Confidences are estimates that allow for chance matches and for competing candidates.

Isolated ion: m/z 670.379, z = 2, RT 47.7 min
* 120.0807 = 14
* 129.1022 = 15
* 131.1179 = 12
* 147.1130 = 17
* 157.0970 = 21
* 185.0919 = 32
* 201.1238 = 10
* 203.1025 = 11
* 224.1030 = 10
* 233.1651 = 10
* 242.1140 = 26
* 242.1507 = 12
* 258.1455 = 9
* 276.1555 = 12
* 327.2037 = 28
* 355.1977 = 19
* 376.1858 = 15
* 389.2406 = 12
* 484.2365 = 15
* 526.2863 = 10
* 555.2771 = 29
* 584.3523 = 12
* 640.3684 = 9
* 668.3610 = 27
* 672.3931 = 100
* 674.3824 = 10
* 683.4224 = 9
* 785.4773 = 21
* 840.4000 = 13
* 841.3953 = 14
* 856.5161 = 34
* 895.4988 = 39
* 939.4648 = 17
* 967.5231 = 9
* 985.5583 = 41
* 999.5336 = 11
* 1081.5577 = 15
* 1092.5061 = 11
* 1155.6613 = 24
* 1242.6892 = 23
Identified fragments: 672.3931 y6, 985.5583 y9, 856.5161 y8, 185.0919 b2, 555.2771 b6, 327.2037 a4, 668.3610 b7, 242.1140 b3, 1155.6613 y11, 1242.6892 y12, 785.4773 y7, 157.0970 a2, 355.1977 b4, 147.1130 y1, 484.2365 b5, 129.1022 y1-H2O, 389.2406 y3, 276.1555 y2, 224.1030 b3-H2O, 526.2863 int(PSVIE), 258.1455 y2-H2O, 640.3684 a7
Putative peptide: PSGLEAIPSVIEK
Estimated confidence: very high, 99%

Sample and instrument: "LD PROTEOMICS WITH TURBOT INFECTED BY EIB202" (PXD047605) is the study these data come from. The origin of the sample is Scophthalmus maximus. Sample details: material: liver lipid droplets; time: 48 hours post-injection; treatment: PBS injection (control). The digest was prepared with trypsin. MS instrument: Q Exactive HF | fragmentation: HCD.